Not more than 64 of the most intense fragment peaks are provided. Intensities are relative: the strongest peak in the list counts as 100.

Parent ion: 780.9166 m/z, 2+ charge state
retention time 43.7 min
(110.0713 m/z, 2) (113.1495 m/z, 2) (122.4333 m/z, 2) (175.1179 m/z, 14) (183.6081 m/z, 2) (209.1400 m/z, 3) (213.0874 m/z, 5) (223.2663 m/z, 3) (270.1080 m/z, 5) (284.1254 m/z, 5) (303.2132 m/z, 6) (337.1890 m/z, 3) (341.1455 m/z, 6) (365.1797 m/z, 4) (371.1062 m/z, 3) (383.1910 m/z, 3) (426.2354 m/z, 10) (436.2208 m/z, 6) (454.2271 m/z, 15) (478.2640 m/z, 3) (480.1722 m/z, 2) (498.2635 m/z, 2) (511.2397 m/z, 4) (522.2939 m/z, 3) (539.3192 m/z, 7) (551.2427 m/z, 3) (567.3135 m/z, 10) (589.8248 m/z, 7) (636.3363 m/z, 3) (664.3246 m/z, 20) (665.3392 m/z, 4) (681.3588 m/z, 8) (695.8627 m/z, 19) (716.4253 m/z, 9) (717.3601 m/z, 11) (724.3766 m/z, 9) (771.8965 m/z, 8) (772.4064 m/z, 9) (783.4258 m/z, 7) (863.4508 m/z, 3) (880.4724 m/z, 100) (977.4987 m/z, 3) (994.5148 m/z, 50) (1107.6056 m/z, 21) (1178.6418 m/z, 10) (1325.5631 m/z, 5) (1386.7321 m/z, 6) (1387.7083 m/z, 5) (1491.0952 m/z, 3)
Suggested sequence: LGPDALNPGSQAHKR (confidence 99%)
Calculated monoisotopic mass: 1559.8168 Da | Backbone bonds with an ion: 9 of 14 | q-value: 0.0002 | Measured neutral mass: 1559.819 Da | Order not shown by the fragments: P3-D4, G9-H13
Annotated peaks: 880.47 [y8], 994.51 [y9], 1107.61 [y10], 664.32 [b7-NH3], 695.86 [y13++], 454.23 [b5], 175.12 [y1], 426.24 [a5], 1178.64 [y11], 567.31 [b6], 772.41 [p-NH3++], 724.38 [y14++], 681.36 [b7], 771.90 [p-H2O++], 589.82 [y11++], 783.43 [y7], 539.32 [a6], 1386.73 [b14], 303.21 [y2], 436.22 [b5-H2O], 341.15 [GPDA internal], 284.13 [PDA internal], 213.09 [PD internal], 270.11 [GPD internal], 365.18 [b4-H2O], 977.50 [y9-NH3], 863.45 [y8-NH3], 383.19 [b4], 110.07 [Imm-H]

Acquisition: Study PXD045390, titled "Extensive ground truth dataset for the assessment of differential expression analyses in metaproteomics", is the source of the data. A ground-truth metaproteomics dataset built to benchmark statistical methods for differential protein abundance. Six microbes were grown in biological quadruplicate under one or two conditions (temperature, light, medium, or closely related strains) and their peptides were mixed at defined ratios into three background matrices (mouse feces, sterile corn root, gnotobiotic mouse feces), giving 13 mixes of different complexity in quadruplicate; pure cultures were also measured. Digestion: trypsin. Precursors were fragmented using HCD; instrument: Orbitrap Exploris 480.